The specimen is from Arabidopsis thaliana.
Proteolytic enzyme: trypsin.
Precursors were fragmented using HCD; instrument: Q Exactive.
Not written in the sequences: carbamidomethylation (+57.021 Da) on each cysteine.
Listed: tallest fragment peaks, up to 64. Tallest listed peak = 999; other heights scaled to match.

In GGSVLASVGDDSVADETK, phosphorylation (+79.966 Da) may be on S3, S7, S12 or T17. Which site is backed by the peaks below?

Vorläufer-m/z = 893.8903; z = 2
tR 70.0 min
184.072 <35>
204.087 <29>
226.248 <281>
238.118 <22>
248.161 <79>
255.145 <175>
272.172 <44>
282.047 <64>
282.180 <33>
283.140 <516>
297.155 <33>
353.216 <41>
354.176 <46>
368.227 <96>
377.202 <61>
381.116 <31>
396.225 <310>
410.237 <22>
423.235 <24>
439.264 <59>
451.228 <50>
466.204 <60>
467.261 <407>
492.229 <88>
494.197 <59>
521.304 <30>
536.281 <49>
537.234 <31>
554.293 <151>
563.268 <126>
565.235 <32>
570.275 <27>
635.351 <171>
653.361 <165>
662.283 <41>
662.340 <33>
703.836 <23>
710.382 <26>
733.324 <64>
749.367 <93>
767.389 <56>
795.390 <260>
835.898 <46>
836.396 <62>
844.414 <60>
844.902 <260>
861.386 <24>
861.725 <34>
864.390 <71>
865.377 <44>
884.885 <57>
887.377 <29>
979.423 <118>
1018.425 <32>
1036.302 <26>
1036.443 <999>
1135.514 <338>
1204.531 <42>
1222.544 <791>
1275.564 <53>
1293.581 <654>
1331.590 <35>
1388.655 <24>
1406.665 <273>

Ion evidence (y12+ at 1222.544, y13+ at 1293.581 and y14+ at 1406.665) fits S3, not S7. y10+ at 1036.443, y12+ at 1222.544 and y13+ at 1293.581: consistent with S3, not with S12. Compatible with y10+ at 1036.443, y12+ at 1222.544 and y13+ at 1293.581: S3. Not compatible: T17. So it is S3: GGS[Phospho]VLASVGDDSVADETK.

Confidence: 99%
Assigned peaks: 248.161: y2+, 377.202: y3+, 492.229: y4+, 563.268: y5+, 662.340: y6+, 749.367: y7+, 864.390: y8+, 979.423: y9+, 1036.443: y10+, 1135.514: y11+, 1222.544: y12+, 1293.581: y13+, 1406.665: y14+, 703.836: y14++, 865.377: y17++, 282.047: b3+, 381.116: b4+, 494.197: b5+, 565.235: b6+, 1018.425: y10-H2O+, 1204.531: y12-H2O+, 1275.564: y13-H2O+, 1388.655: y14-H2O+, 184.072: b3-H3PO4+, 283.140: b4-H3PO4+, 396.225: b5-H3PO4+, 467.261: b6-H3PO4+, 554.293: b7-H3PO4+, 653.361: b8-H3PO4+, 733.324: b8-H2O+, 710.382: b9-H3PO4+, 466.204: a5+, 844.902: parent-H3PO4++, 884.885: parent-H2O++